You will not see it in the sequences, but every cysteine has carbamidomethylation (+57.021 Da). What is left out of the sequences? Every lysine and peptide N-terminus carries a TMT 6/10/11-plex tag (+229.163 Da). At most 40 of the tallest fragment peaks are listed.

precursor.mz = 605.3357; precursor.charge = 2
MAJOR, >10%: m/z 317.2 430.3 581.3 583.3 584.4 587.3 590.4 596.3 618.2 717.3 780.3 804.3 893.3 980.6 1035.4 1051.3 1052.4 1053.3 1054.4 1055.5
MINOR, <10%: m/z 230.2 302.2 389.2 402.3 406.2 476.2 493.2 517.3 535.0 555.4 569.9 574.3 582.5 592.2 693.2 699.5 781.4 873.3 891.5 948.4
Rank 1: SISTVSSGSR (confidence 99%)
Modifications: only the fixed ones
Elemental formula: C46[13C]4H89N14[15N]O19
Theoretical neutral mass: 1208.6564 Da
Error: +0.4 ppm
Bonds covered: 9 of 9
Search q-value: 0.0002
Protein match: Protein sprouty homolog 2 (Spry2, Q9QXV8)
Protein positions: 109-118
Measured neutral mass: 1208.657 Da
Order not fixed by the main ion series: none
Marked peaks: 596.3: p-H2O++; 780.3: y8; 717.3: b5; 893.3: y9; 804.3: b6; 430.3: b2; 317.2: b1; 1035.4: b9; 618.2: b4; 517.3: b3; 693.2: y7; 493.2: y5; 891.5: b7; 948.4: b8; 699.5: b5-H2O; 873.3: b7-H2O; 476.2: y5-NH3; 592.2: y6; 781.4: y8 isotope; 574.3: y6-H2O; 406.2: y4; 389.2: y4-NH3

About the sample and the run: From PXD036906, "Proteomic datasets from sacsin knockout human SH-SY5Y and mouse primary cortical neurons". The sample comes from Mus musculus. The proteins underwent trypsin digestion. How were the ions fragmented? By CID. The fragment scans are low resolution (about ±0.5 m/z).